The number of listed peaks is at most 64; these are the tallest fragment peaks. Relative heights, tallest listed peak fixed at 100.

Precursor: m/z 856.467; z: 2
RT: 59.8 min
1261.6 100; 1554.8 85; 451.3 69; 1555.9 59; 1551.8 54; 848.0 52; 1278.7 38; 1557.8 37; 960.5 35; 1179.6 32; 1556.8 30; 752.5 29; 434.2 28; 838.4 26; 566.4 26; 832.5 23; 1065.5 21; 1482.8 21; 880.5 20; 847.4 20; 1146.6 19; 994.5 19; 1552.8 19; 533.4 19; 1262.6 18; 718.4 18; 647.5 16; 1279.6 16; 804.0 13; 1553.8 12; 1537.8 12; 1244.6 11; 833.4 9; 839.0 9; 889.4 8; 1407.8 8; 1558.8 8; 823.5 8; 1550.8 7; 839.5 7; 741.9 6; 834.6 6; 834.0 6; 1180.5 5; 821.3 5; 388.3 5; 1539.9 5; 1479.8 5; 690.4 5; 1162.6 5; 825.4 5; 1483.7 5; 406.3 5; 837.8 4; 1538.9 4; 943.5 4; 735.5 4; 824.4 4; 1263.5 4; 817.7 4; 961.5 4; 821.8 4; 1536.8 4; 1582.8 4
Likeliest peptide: (tmtpro)-EVNANGAWDK(tmtpro)
Chance of being right: 0.99
Modifications: a TMTpro tag on the N-terminus and a TMTpro tag on K10
Chemical formula: C63[13C]14H120N16[15N]4O23
Theoretical neutral mass: 1710.9186 Da
Share of listed intensity explained: 54%
Bonds covered: 9 of 9
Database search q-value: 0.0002
Source protein: SD-repeat containing protein B domain-containing protein (KY5_0206c, A0A291Q152)
Taxon: Streptomyces formicae
Order not fixed by the main ion series: none
Marked peaks:
1261.6 100 [b9]; 1554.8 85 [?]; 451.3 69 [y1]; 1555.9 59 [?]; 1551.8 54 [?]; 848.0 52 [?]; 1278.7 38 [y9]; 1557.8 37 [?]; 960.5 35 [b7]; 1179.6 32 [y8]; 1556.8 30 [?]; 752.5 29 [y3]; 434.2 28 [b1]; 838.4 26 [?]; 566.4 26 [y2]; 832.5 23 [b5]; 1065.5 21 [y7]; 1482.8 21 [?]; 880.5 20 [y5]; 847.4 20 [prec-H2O^2]; 1146.6 19 [b8]; 994.5 19 [y6]; 1552.8 19 [?]; 533.4 19 [b2]; 1262.6 18 [b9 M+1]; 718.4 18 [b4]; 647.5 16 [b3]; 1279.6 16 [y9 M+1]; 804.0 13 [?]; 1553.8 12 [?]; 1537.8 12 [?]; 1244.6 11 [b9-NH3]; 833.4 9 [b5 M+1]; 839.0 9 [?]; 889.4 8 [b6]; 1407.8 8 [?]; 1558.8 8 [?]; 823.5 8 [y4]; 1550.8 7 [?]; 839.5 7 [?]; 741.9 6 [?]; 834.6 6 [?]; 834.0 6 [?]; 1180.5 5 [y8 M+1]; 821.3 5 [?]; 388.3 5 [?]; 1539.9 5 [?]; 1479.8 5 [?]; 690.4 5 [a4]; 1162.6 5 [y8-NH3]; 825.4 5 [?]; 1483.7 5 [?]; 406.3 5 [a1]; 837.8 4 [?]; 1538.9 4 [?]; 943.5 4 [b7-NH3]; 735.5 4 [y3-NH3]; 824.4 4 [y4 M+1]; 1263.5 4 [?]; 817.7 4 [?]; 961.5 4 [b7 M+1]; 821.8 4 [?]; 1536.8 4 [?]; 1582.8 4 [?]

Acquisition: Taxonomy: Streptomyces formicae. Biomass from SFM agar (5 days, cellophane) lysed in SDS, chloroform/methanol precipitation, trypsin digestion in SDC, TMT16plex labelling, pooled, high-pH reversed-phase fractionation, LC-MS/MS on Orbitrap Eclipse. Enzymatic digestion was performed using trypsin. Note that the data were acquired on Orbitrap Eclipse with CID fragmentation. MS2 resolution: low (0.5 m/z tolerance).